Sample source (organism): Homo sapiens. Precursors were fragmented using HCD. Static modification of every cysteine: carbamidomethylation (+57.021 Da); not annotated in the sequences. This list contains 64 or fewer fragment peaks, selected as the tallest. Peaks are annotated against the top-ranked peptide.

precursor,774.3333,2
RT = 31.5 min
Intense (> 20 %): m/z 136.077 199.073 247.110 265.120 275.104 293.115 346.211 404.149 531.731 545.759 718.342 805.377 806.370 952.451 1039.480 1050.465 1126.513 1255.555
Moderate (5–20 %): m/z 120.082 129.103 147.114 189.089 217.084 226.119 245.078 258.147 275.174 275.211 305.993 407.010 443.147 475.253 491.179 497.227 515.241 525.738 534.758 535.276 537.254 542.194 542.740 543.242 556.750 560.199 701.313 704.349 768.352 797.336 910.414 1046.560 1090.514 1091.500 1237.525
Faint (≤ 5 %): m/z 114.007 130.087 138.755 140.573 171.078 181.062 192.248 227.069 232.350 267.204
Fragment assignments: 147.11 y1 | 275.17 y2 | 346.21 y3 | 475.25 y4 | 718.34 y6 | 805.38 y7 | 952.45 y8 | 1039.48 y9 | 1126.51 y10 | 1255.56 y11 | 293.12 b2 | 129.10 y1-18 | 130.09 y1-17 | 258.15 y2-17 | 701.31 y6-17 | 275.10 b2-18 | 404.15 b3-18 | 491.18 b4-18 | 265.12 a2 | 189.09 internal ES-28 | 199.07 internal ES-18 | 217.08 internal ES | 120.08 F immonium | 136.08 Y immonium
Candidate sequences:
  EYESSFSNEEAQK (99%)
Mods: none | Molecular formula: C65H94N16O28 | Calculated mass: 1546.6423 Da | Precursor error: +6.3 ppm | Intensity explained: 61% | Organism: Homo sapiens | Measured neutral mass: 1546.652 Da